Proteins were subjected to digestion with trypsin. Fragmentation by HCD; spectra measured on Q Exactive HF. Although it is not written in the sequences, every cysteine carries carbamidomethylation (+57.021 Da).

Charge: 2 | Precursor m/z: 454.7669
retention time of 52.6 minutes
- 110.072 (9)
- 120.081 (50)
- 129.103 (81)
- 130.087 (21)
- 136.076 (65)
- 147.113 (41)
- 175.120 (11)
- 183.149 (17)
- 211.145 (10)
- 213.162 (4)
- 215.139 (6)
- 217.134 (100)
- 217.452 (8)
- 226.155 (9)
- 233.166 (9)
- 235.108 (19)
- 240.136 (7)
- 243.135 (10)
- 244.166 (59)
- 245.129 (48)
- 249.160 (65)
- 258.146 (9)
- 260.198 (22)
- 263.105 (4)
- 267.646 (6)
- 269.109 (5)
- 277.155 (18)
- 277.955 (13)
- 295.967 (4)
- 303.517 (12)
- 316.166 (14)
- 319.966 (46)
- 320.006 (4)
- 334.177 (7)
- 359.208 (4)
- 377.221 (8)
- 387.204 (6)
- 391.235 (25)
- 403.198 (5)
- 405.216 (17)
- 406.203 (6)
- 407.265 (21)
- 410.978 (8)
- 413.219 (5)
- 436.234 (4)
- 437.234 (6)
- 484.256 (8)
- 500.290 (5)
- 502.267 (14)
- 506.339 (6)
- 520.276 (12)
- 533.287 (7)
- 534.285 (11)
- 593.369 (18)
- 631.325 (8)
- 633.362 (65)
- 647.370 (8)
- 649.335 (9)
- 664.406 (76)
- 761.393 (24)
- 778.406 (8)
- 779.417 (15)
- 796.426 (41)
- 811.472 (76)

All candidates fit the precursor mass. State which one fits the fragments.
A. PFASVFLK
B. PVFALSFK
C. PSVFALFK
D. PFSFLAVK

(A)
Counting the matched b and y ions gives 12 for A, 2 for B, 4 for C and 4 for D.

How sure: high
Peaks accounted for: [(147.113, "y1"), (260.198, "y2"), (407.265, "y3"), (506.339, "y4"), (593.369, "y5"), (664.406, "y6"), (811.472, "y7"), (245.129, "b2"), (316.166, "b3"), (403.198, "b4"), (502.267, "b5"), (649.335, "b6"), (129.103, "y1-H2O"), (130.087, "y1-NH3"), (484.256, "b5-H2O"), (631.325, "b6-H2O"), (217.134, "a2"), (240.136, "int ASV-H2O"), (258.146, "int ASV"), (334.177, "int SVF"), (405.216, "int FASV"), (120.081, "immonium F")]